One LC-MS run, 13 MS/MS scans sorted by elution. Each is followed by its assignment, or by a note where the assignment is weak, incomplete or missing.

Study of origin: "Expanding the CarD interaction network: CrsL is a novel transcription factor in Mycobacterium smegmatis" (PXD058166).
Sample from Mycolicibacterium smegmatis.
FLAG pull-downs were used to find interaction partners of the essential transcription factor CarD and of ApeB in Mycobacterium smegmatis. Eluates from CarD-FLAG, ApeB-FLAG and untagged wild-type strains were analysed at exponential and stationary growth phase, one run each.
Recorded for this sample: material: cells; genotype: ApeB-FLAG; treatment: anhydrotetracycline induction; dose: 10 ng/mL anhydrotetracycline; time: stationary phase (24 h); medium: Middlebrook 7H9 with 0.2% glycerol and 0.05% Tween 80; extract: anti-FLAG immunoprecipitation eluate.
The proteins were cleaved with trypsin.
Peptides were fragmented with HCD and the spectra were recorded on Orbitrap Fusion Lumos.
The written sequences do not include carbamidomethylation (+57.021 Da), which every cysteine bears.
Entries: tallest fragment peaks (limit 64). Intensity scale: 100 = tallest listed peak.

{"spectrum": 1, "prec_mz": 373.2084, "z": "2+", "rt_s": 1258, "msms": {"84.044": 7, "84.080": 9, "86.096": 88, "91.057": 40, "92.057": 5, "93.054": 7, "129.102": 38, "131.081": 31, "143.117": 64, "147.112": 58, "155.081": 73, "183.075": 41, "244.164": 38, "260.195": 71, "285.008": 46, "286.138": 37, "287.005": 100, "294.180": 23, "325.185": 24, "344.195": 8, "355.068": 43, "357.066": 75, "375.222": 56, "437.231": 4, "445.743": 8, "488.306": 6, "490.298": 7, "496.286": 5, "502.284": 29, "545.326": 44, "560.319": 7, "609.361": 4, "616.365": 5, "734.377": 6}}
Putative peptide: EAGIDLK
Posterior probability: 0.98
PTMs: none
Protein match: Membrane protein (MSMEG_3144, A0QX21)
Residues the ladder does not order: none
Fragment ions:
* 84.04 = imm. E-18
* 84.08 = imm. K-17
* 86.10 = imm. L/I
* 129.10 = y1-18
* 147.11 = y1
* 183.08 = b2-18
* 260.20 = y2
* 286.14 = int. GID
* 375.22 = y3
* 488.31 = y4
* 545.33 = y5
* 616.37 = y6

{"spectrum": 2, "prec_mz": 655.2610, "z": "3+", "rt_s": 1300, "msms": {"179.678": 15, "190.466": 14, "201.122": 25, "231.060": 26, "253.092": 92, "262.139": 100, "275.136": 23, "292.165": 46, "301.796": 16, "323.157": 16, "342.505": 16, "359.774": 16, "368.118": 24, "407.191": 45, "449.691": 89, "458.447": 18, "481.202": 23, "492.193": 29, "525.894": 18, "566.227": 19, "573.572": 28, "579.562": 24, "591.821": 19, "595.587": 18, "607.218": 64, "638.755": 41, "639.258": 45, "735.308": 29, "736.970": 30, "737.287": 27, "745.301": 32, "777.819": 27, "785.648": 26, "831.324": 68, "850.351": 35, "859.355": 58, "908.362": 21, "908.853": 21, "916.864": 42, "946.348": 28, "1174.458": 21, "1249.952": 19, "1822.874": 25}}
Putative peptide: unknown

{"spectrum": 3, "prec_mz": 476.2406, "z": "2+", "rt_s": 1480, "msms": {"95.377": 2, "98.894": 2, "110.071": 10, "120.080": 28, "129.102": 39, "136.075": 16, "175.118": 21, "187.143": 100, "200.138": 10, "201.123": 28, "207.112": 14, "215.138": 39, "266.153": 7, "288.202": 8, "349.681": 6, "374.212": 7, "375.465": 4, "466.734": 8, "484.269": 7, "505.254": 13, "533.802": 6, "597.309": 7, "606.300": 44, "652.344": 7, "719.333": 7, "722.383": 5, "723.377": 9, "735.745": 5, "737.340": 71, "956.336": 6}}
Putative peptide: TLMTMAQR
Posterior probability: 0.95
PTMs: none
Protein match: FAD-containing monooxygenase EthA (ethA, A0R665)
Residues the ladder does not order: T1-L2, A6-Q7
Fragment ions:
* 175.12 = y1
* 187.14 = a2
* 215.14 = b2
* 374.21 = y3
* 505.25 = y4
* 606.30 = y5
* 719.33 = y6-18
* 737.34 = y6

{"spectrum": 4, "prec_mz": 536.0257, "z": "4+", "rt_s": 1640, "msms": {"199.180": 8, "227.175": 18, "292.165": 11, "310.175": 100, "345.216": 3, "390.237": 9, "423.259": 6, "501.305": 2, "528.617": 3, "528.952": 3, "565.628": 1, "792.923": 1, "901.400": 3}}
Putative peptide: unassigned

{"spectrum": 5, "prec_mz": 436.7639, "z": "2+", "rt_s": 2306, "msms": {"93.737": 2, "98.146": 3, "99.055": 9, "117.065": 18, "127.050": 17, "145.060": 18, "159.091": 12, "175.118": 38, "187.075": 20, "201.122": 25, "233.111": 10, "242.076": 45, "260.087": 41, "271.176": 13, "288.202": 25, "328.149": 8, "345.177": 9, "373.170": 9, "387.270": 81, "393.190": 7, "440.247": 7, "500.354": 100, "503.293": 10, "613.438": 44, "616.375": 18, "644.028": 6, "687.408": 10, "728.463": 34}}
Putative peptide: DEKLVLR
Posterior probability: 0.60
Fragment ions:
* 175.12 = y1
* 271.18 = y2-17
* 288.20 = y2
* 345.18 = a3
* 373.17 = b3
* 387.27 = y3
* 500.35 = y4

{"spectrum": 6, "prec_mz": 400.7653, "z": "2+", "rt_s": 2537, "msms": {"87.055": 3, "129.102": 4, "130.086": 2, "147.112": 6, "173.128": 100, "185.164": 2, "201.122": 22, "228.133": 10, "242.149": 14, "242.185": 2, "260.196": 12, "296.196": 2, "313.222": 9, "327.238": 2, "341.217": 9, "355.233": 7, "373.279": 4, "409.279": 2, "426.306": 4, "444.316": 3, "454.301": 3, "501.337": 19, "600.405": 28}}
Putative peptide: SLVGALLK
Posterior probability: 0.98
PTMs: none
Protein match: tRNA pseudouridine synthase A (truA, I7FGI9)
Residues the ladder does not order: S1-L2
Fragment ions:
* 129.10 = y1-18
* 130.09 = y1-17
* 147.11 = y1
* 173.13 = a2
* 201.12 = b2
* 228.13 = int. VGA
* 242.15 = int. GAL
* 242.19 = y2-18
* 260.20 = y2
* 341.22 = int. LVGA
* 355.23 = int. GALL
* 373.28 = y3
* 426.31 = y4-18
* 444.32 = y4
* 501.34 = y5
* 600.41 = y6

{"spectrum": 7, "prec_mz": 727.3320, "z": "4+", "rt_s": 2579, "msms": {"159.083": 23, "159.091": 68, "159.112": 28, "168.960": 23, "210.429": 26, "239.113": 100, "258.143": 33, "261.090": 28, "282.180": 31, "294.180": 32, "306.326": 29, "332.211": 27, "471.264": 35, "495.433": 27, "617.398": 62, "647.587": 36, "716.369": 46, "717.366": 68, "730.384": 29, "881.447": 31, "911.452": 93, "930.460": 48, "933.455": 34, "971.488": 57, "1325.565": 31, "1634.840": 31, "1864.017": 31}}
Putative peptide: none found

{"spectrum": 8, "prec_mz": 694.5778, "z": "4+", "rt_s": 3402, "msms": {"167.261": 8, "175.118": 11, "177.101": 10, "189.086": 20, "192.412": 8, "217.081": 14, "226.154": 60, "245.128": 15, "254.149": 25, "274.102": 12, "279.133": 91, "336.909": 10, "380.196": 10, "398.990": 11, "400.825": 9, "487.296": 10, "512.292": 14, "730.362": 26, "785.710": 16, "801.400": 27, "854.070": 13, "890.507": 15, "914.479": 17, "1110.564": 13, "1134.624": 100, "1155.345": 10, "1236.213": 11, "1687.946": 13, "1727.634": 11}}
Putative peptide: TDGFSGADLAHICDTATQLAMSHSLR
Posterior probability: 0.90
PTMs: only the fixed ones
Residues the ladder does not order: T1-D2, S5-Q18, M21-S22, H23-L25
Fragment ions:
* 175.12 = y1
* 189.09 = a2
* 217.08 = b2
* 274.10 = b3
* 512.29 = y4
* 730.36 = y6
* 785.71 = y22(3+)
* 801.40 = y7
* 914.48 = y8

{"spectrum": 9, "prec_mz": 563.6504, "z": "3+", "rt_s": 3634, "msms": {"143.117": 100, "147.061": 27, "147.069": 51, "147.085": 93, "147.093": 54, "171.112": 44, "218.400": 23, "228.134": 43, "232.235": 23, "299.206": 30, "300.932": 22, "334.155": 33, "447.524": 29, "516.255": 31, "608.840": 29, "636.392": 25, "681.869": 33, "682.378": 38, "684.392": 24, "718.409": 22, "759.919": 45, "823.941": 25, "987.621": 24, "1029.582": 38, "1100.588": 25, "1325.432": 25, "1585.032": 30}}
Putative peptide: GLGVFWAVELVKDQK
Posterior probability: 0.80
Fragment ions:
* 143.12 = a2
* 171.11 = b2
* 228.13 = b3
* 681.87 = y11(2+)
* 759.92 = y13(2+)
* 1029.58 = y9

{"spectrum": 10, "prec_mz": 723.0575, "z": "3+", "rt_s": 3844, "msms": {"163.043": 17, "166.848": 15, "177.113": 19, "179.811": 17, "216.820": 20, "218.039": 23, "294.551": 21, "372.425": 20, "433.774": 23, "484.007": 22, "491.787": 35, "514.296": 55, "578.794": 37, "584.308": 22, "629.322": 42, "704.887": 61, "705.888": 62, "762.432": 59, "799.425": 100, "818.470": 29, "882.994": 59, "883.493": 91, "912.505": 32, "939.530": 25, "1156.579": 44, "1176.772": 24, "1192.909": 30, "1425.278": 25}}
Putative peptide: TVREEIDALEVLGIDPIER
Posterior probability: 0.90
PTMs: none
Protein match: Conserved hypothetical integral membrane protein Yrbe1a (yrbE1A, I7F4Q4)
Residues the ladder does not order: T1-E10, G13-I14, P16-R19
Fragment ions:
* 514.30 = y4
* 578.79 = b10(2+)
* 629.32 = y5
* 799.43 = y7
* 912.51 = y8
* 1156.58 = b10

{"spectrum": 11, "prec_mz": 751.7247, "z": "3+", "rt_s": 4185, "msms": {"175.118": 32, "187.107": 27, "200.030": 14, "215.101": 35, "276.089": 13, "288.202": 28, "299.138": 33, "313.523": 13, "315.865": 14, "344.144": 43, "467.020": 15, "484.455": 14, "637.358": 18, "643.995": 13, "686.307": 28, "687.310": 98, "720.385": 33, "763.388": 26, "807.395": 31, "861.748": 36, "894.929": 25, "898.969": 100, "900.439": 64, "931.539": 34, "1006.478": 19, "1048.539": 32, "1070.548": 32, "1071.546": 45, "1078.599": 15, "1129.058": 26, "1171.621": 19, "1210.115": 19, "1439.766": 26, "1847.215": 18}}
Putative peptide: DVELPPVGDVILQDTETGVTR
Posterior probability: 0.90
PTMs: none
Protein match: DUF58 domain-containing protein (MSMEI_3067, I7G8K6)
Residues the ladder does not order: D1-V2, P5-L12, Q13-D14, T15-T20
Fragment ions:
* 175.12 = y1
* 187.11 = a2
* 215.10 = b2
* 344.14 = b3
* 763.39 = y7
* 898.97 = y17(2+)
* 1006.48 = y9

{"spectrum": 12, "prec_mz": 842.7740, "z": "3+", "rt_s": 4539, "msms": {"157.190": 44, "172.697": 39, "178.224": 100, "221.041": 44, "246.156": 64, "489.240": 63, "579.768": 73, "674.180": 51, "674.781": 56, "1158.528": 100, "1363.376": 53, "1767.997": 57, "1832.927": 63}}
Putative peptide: ALISAFPVVLLDEPTENLDAGDAR
Posterior probability: 0.60
Fragment ions:
* 246.16 = y2
* 489.24 = y5
* 579.77 = y11(2+)
* 1158.53 = y11

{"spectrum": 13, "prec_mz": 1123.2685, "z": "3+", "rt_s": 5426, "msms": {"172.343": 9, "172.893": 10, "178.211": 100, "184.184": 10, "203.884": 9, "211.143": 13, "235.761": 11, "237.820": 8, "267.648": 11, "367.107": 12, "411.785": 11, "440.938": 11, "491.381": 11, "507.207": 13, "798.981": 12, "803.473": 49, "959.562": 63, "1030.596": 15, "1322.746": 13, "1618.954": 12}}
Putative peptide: ATVESLAENTSDAQVAPLLWAAVAGVPGVLVYR
Posterior probability: 0.60
Fragment ions:
* 803.47 = y7
* 959.56 = y9
* 1030.60 = y10